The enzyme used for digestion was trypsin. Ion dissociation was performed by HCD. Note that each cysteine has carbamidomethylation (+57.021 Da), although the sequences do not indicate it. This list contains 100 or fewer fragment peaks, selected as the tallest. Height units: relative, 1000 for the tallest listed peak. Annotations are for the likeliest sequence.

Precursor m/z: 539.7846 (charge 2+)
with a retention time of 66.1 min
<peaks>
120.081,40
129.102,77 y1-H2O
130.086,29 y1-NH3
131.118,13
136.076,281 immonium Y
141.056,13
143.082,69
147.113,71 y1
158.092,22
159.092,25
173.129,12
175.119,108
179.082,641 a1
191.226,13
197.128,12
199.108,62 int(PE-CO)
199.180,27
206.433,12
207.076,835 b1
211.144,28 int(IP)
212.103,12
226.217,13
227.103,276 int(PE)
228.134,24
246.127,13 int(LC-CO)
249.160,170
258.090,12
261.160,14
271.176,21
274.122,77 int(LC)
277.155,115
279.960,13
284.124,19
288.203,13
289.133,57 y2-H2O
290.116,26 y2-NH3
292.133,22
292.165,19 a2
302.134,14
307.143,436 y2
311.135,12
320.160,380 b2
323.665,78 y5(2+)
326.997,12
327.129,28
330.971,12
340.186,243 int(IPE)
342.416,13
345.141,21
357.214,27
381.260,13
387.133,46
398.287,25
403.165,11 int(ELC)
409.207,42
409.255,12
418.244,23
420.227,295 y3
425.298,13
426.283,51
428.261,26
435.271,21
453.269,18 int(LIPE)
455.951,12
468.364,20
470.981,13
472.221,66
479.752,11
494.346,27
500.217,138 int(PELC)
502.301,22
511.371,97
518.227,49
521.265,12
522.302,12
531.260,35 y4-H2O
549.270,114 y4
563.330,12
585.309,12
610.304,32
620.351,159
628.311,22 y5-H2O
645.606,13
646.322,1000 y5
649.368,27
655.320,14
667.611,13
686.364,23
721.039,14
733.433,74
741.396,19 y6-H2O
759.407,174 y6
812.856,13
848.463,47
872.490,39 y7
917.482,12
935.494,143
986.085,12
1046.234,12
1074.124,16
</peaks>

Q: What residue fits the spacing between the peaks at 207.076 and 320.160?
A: The two peaks differ by 113.084; this matches leucine or isoleucine (L/I), residue mass 113.084.

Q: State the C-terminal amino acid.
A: Lysine, i.e. K.

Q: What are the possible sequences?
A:
1) [Carbamyl]-YLIPELCK, firm